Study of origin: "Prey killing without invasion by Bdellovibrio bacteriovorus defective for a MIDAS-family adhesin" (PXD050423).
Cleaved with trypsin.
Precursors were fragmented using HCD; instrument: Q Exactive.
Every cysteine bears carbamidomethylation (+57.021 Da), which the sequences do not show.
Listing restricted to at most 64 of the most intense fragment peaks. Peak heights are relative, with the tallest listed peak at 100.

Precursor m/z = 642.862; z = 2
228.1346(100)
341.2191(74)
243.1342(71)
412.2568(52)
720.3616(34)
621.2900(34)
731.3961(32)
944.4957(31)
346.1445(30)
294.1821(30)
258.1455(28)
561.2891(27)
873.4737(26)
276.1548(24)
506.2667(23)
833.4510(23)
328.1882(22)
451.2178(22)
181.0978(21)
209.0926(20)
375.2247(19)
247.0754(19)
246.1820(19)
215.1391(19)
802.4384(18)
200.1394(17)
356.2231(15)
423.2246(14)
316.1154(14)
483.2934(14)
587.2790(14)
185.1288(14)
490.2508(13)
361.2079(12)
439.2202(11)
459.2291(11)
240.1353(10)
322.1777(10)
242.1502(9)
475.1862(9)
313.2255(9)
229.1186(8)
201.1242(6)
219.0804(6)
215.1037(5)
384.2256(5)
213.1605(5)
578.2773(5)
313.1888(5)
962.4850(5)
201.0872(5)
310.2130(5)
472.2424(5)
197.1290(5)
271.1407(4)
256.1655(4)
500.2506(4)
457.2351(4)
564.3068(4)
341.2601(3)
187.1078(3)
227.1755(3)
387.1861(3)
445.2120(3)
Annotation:
- 246.1820: y_2 +VK
- 361.2079: y_3 +D
- 490.2508: y_4 +E
- 561.2891: y_5 +A
- 731.3961: y_7 +GI
- 802.4384: y_8 +A
- 873.4737: y_9 +A
- 228.1346: b_2 +[Carbamyl]-AI
- 341.2191: b_3 +L
- 412.2568: b_4 +A
- 483.2934: b_5 +A
- 472.2424: y_4-18
- 200.1394: a_2
- 313.2255: a_3
- 242.1502: int(AGI)
- 256.1655: int(LAA)
- 271.1407: int(AAAG)
- 313.1888: int(AAGI)
- 316.1154: int(AED)
Rank 1: [Carbamyl]-AILAAAGIAEDVK
Probability: 0.90
Modified residues: carbamylation on the N-terminus
Formula: C56H97N15O19
Calculated monoisotopic mass: 1283.7085 Da
Explained intensity: 41%
Backbone bonds with an ion: 9 of 12
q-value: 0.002
Precursor neutral mass: 1283.709 Da
Residues whose order the peaks leave open: A1-I2, G7-I8, V12-K13